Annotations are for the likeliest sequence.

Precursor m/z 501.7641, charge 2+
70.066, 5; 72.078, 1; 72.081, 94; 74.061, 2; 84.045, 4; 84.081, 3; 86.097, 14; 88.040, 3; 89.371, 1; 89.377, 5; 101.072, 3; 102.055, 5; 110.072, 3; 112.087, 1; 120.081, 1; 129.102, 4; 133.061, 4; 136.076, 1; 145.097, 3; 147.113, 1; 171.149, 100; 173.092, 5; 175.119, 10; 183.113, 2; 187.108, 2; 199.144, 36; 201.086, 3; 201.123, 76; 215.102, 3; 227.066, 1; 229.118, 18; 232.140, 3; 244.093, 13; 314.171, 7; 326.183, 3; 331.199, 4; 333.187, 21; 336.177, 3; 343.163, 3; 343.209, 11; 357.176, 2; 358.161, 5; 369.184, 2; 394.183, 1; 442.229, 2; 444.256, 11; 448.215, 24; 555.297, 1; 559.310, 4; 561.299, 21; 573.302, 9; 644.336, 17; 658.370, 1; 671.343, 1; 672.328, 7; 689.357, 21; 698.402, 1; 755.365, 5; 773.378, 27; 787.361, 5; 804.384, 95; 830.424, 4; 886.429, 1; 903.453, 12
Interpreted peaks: Imm-V (72.081), Imm-T (74.061), Imm-Q-NH3 (84.045), Imm-L/I (86.097), Imm-D (88.040), Imm-Q (101.072), Imm-R-NH3 (112.087), a2 (171.149), y1 (175.119), int. VD-CO (187.108), b2 (199.144), int. VD (215.102), y2 (232.140), int. DQ (244.093), b3 (314.171), y3 (333.187), y6-H2O(2+) (336.177), int. VDQ (343.163), int. DQI (357.176), y7-NH3(2+) (394.183), b4 (442.229), y4 (448.215), y5 (561.299), y6-H2O (671.343), y6-NH3 (672.328), y6 (689.357), y7-NH3 (787.361), y7 (804.384), y8-NH3 (886.429), y8 (903.453)
ID: VVDQIDTGR 99%
Mods: none
Calculated monoisotopic mass: 1001.5142 Da
Matched intensity: 67%
Backbone bonds with an ion: 8 of 8
Source protein: Beta-lactamase domain protein (Pden_2228, A1B476)
Residues the ladder does not order: none
Probable second peptide in the scan: DIEAETPAR (2+, m/z 501.25): b2 (229.118), y3 (343.209), b3 (358.161), y4 (444.256), y5 (573.302), y6 (644.336), y7 (773.378)

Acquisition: Sample origin: Paracoccus denitrificans SD1. Enzyme used for proteolysis: trypsin. Instrument and fragmentation method: Orbitrap Exploris 480, HCD.